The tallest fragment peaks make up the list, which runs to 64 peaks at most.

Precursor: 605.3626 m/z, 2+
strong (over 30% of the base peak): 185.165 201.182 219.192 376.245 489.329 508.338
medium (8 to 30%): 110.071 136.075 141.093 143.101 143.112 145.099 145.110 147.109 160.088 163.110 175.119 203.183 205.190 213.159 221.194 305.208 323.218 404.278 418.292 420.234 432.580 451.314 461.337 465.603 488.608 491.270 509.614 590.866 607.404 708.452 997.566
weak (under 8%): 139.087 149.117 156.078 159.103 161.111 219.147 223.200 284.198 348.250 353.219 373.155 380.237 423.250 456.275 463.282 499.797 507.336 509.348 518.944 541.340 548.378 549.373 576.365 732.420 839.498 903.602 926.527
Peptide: VIASMTVGK[+304.2054]
ID confidence: 99%
Mods: an iTRAQ 8-plex tag on K9 | Formula: C46[13C]7H96N13[15N]O15S | Precursor mass error: +0.1 ppm | Explained intensity: 19% | Bond coverage: 7 of 8 | Measured neutral mass: 1208.711 Da
Assigned peaks:
185.165	a2
213.159	b2
284.198	b3
353.219	b4-H2O
451.314	y1
508.338	y2
607.404	y3
708.452	y4
839.498	y5
926.527	y6
997.566	y7

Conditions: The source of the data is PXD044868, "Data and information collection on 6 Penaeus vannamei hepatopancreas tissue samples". Taxonomy: Penaeus vannamei. Conditions of this sample: material: hepatopancreas; treatment: white spot syndrome virus infection; time: 12 h post infection. The digest was prepared with trypsin. Data acquired on Q Exactive HF.